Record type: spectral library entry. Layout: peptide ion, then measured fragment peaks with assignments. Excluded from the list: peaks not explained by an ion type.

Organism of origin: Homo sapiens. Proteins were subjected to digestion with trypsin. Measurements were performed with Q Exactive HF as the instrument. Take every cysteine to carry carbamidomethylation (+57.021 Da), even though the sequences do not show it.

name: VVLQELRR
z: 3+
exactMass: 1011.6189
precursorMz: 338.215
peaks:
  112.087: 10  # imm(R-NH3)
  157.109: 4  # y1-H2O
  158.094: 10  # y1-NH3
  171.150: 44  # a2
  175.120: 58  # y1
  185.166: 12  # internal VL-CO
  199.144: 7  # b2
  213.160: 4  # internal VL
  222.656: 8  # y3++
  242.151: 7  # internal LQ
  342.694: 4  # y5-NH3++
  351.208: 13  # y5++
  399.235: 4  # y6-NH3++
  407.750: 100  # y6++
  427.275: 4  # y3-NH3
  457.284: 58  # y7++
  556.321: 11  # y4-NH3
  573.349: 5  # y4
  684.382: 15  # y5-NH3
  701.403: 7  # y5
Est. probability: 0.99

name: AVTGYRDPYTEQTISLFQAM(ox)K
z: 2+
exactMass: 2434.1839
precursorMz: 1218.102
peaks:
  120.081: 43  # imm(F)
  129.102: 53  # y1-H2O
  136.076: 53  # imm(Y)
  147.113: 26  # y1
  171.114: 19  # b2
  230.152: 28  # y2-CH4SO
  294.148: 58  # y2
  301.187: 54  # y3-CH4SO
  365.184: 54  # y3
  429.249: 34  # y4-CH4SO
  476.224: 25  # y4-NH3
  493.247: 27  # y4
  640.314: 40  # y5
  733.346: 34  # b13-NH3++
  741.856: 25  # b13++
  763.375: 100  # b7
  833.407: 35  # b15-NH3++
  840.428: 46  # y7
  1023.499: 21  # b9
  1209.582: 20  # prec-NH3++
  1210.089: 40  # prec-NH3++ 13C
  1253.585: 24  # b11
  1254.589: 36  # b11 13C
  1381.661: 27  # b12
  1482.684: 31  # b13
  1567.782: 23  # a14
  1595.778: 38  # b14
  1682.776: 19  # b15
  1943.969: 54  # y16
Est. probability: 0.99